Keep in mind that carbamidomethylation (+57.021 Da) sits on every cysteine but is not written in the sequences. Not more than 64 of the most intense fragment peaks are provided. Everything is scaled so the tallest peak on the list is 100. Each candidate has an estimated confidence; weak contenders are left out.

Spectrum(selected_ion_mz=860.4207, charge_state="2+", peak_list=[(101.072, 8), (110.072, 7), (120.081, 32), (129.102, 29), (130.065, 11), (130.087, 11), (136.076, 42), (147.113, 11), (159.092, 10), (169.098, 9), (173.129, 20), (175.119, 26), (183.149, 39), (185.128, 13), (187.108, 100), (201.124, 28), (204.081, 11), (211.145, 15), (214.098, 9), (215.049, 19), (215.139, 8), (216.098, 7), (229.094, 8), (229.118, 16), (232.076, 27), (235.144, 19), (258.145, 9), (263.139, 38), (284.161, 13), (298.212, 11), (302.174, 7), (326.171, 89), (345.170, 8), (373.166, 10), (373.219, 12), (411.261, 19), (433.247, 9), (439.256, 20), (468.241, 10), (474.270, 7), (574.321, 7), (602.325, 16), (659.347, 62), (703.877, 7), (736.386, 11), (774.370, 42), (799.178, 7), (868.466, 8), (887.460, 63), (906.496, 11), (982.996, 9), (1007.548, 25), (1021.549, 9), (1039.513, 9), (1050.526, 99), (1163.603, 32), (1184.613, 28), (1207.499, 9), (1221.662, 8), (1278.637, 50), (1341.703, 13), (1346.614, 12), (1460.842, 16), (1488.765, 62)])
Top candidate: ACPLDIYLDGQTPTR - 99%
Protein's organism: Trypanosoma brucei; Residues whose order the peaks leave open: A1-C2, P3-L4, P13-T14
Identified fragments: 101.072 = imm(Q), 136.076 = imm(Y), 175.119 = y1, 204.081 = a2, 232.076 = b2, 326.171 = internal PLD, 373.219 = y3, 439.256 = internal PLDI, 474.270 = y4, 602.325 = y5, 659.347 = y6, 736.386 = y13-NH3²⁺, 774.370 = y7, 887.460 = y8, 1050.526 = y9, 1163.603 = y10, 1278.637 = y11, 1488.765 = y13

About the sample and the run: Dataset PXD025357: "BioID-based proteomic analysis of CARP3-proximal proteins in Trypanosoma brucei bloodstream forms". Source organism: Trypanosoma brucei. Sample details: material: cells; time: bloodstream form. The proteins underwent trypsin digestion. Tandem mass spectra were obtained on Q Exactive. Peaks come from MaxQuant's processed lists, in which most multiply charged fragments are given as 1+.